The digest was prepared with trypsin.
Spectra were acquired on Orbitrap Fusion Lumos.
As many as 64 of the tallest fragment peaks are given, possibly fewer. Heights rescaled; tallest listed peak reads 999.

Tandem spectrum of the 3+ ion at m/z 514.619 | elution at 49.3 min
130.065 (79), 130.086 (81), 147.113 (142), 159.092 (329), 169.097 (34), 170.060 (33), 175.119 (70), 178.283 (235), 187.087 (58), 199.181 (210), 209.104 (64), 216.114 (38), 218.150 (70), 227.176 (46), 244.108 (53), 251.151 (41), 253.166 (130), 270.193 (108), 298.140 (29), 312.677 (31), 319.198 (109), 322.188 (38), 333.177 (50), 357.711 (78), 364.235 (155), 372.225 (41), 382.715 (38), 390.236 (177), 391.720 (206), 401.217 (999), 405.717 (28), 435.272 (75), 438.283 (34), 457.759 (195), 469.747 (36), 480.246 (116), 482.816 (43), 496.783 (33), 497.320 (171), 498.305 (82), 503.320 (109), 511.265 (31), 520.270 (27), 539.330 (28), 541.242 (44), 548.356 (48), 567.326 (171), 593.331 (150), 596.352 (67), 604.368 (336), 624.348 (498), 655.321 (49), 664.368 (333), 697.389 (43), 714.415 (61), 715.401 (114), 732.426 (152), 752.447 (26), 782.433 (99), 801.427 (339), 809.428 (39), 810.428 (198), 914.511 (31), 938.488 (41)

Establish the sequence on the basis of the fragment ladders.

The 3+ precursor at m/z 514.619 corresponds to a neutral mass of 1540.835 Da.

y series from the C-terminal end, starting value H2O + H+ (19.018):
y1 147.113: +128.095 = K
y2 218.150: +71.037 = A
y3 319.198: +101.048 = T
y4 390.236: +71.038 = A
y5 503.320: +113.084 = L/I
y6 604.368: +101.048 = T
y7 732.426: +128.058 = Q
From the final y ion to the full peptide (MH+): 809.42 = a gap that this step does not resolve

With a proton (1.007) as the starting point, the b ladder from the N-terminus reads:
b2 270.193: +269.186 = a gap that could be L/I + R
b4 438.283: +168.090 = a gap that could be A + P
b5 567.326: +129.043 = E
b6 624.348: +57.022 = G
b7 810.428: +186.080 = W
b8 938.488: +128.060 = Q

What the steps support is <269.186><168.090>EGWQTLATAK; they leave the rest open. L stands for leucine or isoleucine, which have the same mass.

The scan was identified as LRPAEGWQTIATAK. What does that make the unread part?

269.186 = LR (calculated 269.185)
168.090 = PA (calculated 168.090)
The peptide's calculated mass is 1540.836 Da.

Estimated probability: 99%
Annotation:
  130.086 y1-NH3
  147.113 y1
  159.092 imm. W
  169.097 int. PA
  175.119 b3-H2O++
  216.114 int. GW-CO
  218.150 y2
  244.108 int. GW
  253.166 b2-NH3
  270.193 b2
  298.140 int. PAE
  312.677 b6++
  319.198 y3
  357.711 y7-H2O++
  372.225 y4-H2O
  390.236 y4
  405.717 b7++
  438.283 b4
  469.747 b8++
  503.320 y5
  511.265 b9-H2O++
  520.270 b9++
  539.330 a5
  541.242 int. PAEGW
  567.326 b5
  596.352 a6
  604.368 y6
  624.348 b6
  714.415 y7-H2O
  715.401 y7-NH3
  732.426 y7
  782.433 a7
  810.428 b7
  938.488 b8